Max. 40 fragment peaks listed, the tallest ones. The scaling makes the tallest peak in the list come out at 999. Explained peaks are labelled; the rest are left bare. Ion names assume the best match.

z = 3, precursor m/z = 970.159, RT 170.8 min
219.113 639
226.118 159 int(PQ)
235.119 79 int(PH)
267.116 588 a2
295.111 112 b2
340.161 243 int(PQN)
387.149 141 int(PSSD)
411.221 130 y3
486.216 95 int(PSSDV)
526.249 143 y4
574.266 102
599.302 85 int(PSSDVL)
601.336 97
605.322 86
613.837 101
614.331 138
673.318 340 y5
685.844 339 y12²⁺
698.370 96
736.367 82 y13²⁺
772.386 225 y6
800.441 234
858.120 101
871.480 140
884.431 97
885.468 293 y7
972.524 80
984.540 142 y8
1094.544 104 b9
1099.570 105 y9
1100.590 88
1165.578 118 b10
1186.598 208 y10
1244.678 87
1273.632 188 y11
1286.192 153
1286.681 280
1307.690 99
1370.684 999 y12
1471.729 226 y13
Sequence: YMPQNPHIIATK[+43.0058]TPSSDVLVFDYTK (highly likely, 85%); else [+43.0058]-YMPQNPHIIATKTPSSDVLVFDYTK (less likely, 15%)
Positional isomers that this scan does not fully resolve.
Molecular formula: C132H202N32O40S
Calculated mass: 2907.4477 Da
Bonds covered: 14 of 24
Protein: Histone-binding protein RBBP7 (RBBP7, Q16576)
Position in protein: 131-155
Precursor neutral mass: 2907.455 Da
Residues whose order the peaks leave open: Y1-M2, P3-I9, T11-K12, Y23-K25

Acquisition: Derived from Homo sapiens. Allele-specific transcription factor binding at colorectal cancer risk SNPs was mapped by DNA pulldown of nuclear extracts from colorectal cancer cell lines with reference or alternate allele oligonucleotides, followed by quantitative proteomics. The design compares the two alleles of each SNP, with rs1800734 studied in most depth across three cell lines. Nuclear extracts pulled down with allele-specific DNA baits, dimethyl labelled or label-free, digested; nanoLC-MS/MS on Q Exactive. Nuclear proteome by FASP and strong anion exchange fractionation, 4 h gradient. Proteins were subjected to digestion with trypsin. Fragmentation = HCD.